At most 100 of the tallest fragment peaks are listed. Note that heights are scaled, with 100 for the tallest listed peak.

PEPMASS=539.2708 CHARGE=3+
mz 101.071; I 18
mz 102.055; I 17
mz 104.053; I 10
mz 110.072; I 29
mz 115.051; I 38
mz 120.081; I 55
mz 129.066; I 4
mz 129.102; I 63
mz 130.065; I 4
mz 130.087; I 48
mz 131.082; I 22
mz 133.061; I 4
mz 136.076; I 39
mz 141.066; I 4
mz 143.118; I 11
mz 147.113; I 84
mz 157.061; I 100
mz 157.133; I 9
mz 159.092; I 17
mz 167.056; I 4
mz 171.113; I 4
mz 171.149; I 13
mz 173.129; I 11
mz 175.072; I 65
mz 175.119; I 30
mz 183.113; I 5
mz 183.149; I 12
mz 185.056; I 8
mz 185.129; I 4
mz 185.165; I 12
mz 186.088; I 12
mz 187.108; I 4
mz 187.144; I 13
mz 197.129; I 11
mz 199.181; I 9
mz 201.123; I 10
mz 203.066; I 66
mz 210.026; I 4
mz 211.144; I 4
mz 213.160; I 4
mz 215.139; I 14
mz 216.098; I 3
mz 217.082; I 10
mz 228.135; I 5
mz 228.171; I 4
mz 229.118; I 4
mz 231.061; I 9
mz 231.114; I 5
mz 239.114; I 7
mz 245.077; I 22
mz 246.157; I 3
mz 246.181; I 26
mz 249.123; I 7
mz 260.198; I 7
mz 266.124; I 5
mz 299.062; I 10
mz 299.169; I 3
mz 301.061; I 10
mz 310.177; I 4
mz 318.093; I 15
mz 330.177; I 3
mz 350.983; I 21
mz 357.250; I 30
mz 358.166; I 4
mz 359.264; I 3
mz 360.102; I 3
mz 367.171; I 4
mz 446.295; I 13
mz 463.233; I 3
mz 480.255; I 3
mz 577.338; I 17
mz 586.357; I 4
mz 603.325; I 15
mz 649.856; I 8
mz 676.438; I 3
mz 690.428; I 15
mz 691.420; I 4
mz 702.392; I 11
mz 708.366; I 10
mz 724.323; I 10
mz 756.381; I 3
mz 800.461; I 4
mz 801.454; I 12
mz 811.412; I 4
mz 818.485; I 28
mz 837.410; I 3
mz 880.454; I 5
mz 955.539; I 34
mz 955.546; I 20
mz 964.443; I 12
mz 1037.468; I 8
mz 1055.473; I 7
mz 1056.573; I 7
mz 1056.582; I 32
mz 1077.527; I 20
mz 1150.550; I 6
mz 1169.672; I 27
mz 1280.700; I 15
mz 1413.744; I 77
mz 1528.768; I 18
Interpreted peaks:
147.113 y(1)
1413.744 y(12)
203.066 b(2)
175.072 a(2)
129.102 y(1)-H2O
130.087 y(1)-NH3
955.539 y(8)
1056.582 y(9)
110.072 imm(H)
818.485 y(7)
1169.672 y(10)
246.181 y(2)
245.077 int. DE
1528.768 y(13)
101.071 imm(Q)
102.055 imm(E)
577.338 y(5)
318.093 b(3)
690.428 y(6)
1280.700 y(11)-H2O
215.139 y(4)-NH3++
446.295 y(4)
185.165 int. IV-CO
801.454 y(7)-NH3
173.129 int. SI-CO
201.123 int. SI
104.053 imm(M)
217.082 int. DE-CO
231.061 int. DD
185.056 b(2)-H2O
649.856 y(11)++
239.114 int. TH
183.113 int. SI-H2O
266.124 int. HQ
228.171 y(2)-H2O
800.461 y(7)-H2O
367.171 int. THQ
213.160 int. IV
360.102 int. DDE
756.381 y(13)-NH3++
359.264 y(3)
480.255 int. LTHQ
Match: SDDELTHQIMSIVK (0.99)
Chemical formula: C68H114N18O25S; Theoretical neutral mass: 1614.7923 Da; Mass error: -1.1 ppm; Residues whose order the peaks leave open: none

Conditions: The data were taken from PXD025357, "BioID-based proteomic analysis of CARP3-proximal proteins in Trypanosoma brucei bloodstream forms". Sampled organism(s): Trypanosoma brucei. The study asks which proteins lie close to the flagellar tip protein CARP3, which is needed for social motility and tsetse fly salivary gland colonization in Trypanosoma brucei. Recorded for this sample: material: cells; time: bloodstream form. Protease: trypsin. Analysis was carried out on Q Exactive. Multiply charged fragments may be listed at their singly charged m/z, since the data were charge-deconvoluted.